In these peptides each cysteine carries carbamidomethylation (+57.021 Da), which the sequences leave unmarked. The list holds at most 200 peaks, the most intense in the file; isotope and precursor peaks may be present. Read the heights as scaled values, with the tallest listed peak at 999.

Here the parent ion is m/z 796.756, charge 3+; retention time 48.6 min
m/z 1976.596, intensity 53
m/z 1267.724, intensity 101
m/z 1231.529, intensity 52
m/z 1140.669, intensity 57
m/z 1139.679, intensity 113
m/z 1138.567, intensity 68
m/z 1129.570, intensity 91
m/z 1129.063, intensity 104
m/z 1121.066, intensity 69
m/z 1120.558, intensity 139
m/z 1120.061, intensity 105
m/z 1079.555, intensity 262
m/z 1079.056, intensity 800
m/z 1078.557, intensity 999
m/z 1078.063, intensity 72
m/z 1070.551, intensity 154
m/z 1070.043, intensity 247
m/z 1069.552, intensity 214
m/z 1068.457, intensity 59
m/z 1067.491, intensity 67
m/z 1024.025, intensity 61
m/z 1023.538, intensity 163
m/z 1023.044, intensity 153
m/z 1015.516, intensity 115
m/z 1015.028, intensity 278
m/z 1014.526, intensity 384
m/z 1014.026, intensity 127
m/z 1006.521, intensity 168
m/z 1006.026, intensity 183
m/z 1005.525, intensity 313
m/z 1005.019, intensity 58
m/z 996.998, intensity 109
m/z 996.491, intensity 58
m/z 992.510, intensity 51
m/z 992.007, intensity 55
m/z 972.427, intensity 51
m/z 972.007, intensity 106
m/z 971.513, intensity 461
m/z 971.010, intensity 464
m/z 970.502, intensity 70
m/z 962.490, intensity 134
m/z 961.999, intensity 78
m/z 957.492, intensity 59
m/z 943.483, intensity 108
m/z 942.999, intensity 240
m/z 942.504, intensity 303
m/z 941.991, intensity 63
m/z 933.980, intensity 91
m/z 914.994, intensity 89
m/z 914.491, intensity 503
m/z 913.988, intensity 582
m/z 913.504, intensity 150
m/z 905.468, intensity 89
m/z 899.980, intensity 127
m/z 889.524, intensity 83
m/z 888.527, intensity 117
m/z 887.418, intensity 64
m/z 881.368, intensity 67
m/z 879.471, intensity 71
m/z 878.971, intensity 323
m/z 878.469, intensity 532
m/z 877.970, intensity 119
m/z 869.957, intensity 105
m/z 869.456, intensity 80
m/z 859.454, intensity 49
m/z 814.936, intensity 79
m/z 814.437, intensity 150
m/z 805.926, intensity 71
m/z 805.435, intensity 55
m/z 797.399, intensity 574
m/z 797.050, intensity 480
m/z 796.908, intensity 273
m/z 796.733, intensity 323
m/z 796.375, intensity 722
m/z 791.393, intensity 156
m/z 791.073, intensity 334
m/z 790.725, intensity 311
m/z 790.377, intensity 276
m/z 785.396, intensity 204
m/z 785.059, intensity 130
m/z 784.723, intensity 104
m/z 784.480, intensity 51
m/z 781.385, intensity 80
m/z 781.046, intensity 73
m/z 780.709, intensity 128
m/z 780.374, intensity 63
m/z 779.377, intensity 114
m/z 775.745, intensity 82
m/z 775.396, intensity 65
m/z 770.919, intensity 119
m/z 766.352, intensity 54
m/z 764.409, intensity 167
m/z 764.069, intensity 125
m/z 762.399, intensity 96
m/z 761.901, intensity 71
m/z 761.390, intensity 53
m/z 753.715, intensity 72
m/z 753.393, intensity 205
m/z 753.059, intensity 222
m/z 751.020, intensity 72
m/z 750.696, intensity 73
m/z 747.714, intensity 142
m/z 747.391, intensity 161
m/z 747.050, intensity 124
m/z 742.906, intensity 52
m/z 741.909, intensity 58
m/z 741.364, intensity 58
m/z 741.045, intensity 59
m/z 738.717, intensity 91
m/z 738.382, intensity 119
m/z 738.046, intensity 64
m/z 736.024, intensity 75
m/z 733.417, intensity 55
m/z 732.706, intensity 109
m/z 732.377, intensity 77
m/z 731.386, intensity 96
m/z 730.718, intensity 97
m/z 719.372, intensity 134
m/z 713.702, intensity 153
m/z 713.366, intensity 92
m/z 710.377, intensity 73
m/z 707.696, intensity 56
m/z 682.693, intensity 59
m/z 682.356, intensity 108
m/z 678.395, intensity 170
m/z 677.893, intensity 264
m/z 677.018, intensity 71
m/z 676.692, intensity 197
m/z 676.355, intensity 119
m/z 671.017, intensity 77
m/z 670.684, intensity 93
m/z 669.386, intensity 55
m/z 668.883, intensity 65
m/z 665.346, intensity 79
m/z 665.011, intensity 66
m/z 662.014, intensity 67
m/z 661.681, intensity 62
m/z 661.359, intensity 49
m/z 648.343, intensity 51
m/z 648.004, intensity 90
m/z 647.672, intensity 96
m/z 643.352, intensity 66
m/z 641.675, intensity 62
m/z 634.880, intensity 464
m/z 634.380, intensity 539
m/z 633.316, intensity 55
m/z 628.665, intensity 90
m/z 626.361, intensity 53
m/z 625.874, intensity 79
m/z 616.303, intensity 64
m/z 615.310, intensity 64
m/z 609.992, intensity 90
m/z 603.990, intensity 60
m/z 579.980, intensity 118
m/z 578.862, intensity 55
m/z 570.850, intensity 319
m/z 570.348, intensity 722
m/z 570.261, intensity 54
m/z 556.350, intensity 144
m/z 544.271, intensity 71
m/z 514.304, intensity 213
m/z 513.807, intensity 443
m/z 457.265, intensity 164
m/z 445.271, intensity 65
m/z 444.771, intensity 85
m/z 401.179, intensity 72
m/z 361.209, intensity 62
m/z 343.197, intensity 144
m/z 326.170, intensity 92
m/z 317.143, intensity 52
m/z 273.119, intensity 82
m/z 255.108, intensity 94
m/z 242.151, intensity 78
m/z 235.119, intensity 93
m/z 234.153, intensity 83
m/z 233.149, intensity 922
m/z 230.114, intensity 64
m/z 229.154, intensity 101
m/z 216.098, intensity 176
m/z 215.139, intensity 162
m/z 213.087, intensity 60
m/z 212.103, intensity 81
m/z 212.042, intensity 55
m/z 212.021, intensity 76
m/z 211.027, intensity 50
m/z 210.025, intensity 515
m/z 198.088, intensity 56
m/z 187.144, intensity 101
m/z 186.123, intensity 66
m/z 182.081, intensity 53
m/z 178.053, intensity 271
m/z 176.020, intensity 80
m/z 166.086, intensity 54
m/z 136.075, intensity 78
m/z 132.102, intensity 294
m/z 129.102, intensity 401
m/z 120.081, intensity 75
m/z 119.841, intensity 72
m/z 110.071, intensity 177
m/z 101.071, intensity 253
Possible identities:
- KQRKTAAELLQSQ[Deamidated]GSQAGGSQTL (high)
Formula: C98H170N32O37
Theoretical neutral mass: 2387.2405 Da
Intensity explained: 51%
Measured neutral mass: 2387.246 Da
Order taken from the database: K1-A7, Q13-G14
Peaks accounted for: 101.071 -> Imm-Q; 120.081 -> b_2-H2O^2; 132.102 -> y_1; 198.088 -> int QS-H2O; 212.103 -> int QT-H2O; 215.139 -> y_2-H2O; 216.098 -> int QS; 230.114 -> int QT; 233.149 -> y_2; 234.153 -> y_2 13C; 242.151 -> int LQ; 255.108 -> int GSQ-H2O; 273.119 -> int GSQ; 317.143 -> int SQT; 343.197 -> y_3-H2O; 361.209 -> y_3; 457.265 -> b_8^2; 513.807 -> b_9^2; 514.304 -> b_9^2 13C; 544.271 -> y_6-H2O; 570.348 -> b_10^2; 570.850 -> b_10^2 13C; 615.310 -> y_7-H2O; 633.316 -> y_7; 634.380 -> b_11^2; 634.880 -> b_11^2 13C; 668.883 -> b_12-H2O^2; 669.386 -> b_12-H2O^2 13C; 677.893 -> b_12^2; 678.395 -> b_12^2 13C; 733.417 -> b_13-H2O^2; 770.919 -> b_14^2; 784.480 -> b_7; 791.073 -> precursor-NH3^3; 805.435 -> b_15-H2O^2; 805.926 -> b_15-NH3^2; 814.437 -> b_15^2; 814.936 -> b_15^2 13C; 869.456 -> b_16-H2O^2; 869.957 -> b_16-NH3^2; 878.469 -> b_16^2; 878.971 -> b_16^2 13C; 879.471 -> b_16^2 13C2; 887.418 -> y_10-H2O; 905.468 -> b_17-NH3^2; 913.988 -> b_17^2; 914.491 -> b_17^2 13C; 914.994 -> b_17^2 13C2; 933.980 -> b_18-NH3^2; 942.504 -> b_18^2; 942.999 -> b_18^2 13C; 961.999 -> b_19-H2O^2; 962.490 -> b_19-NH3^2; 971.010 -> b_19^2; 971.513 -> b_19^2 13C; 972.007 -> b_19^2 13C2; 1005.525 -> b_20-H2O^2; 1006.026 -> b_20-H2O^2 13C; 1006.521 -> b_20-H2O^2 13C2; 1014.526 -> b_20^2; 1015.028 -> b_20^2 13C; 1069.552 -> b_21-H2O^2; 1078.557 -> b_21^2; 1079.056 -> b_21^2 13C; 1079.555 -> b_21^2 13C2; 1120.061 -> b_22-H2O^2; 1120.558 -> b_22-H2O^2 13C; 1121.066 -> b_22-H2O^2 13C2; 1139.679 -> b_10

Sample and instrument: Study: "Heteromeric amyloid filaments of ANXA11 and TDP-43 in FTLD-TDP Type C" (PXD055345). The specimen is from Homo sapiens. The sample: material: prefrontal cortex, sarkosyl-insoluble filament extract; clinical group: FTLD-TDP type C; extract: sarkosyl-insoluble, chymotrypsin digest; fraction: 3. Protease: chymotrypsin. Setup: Q Exactive Plus, HCD.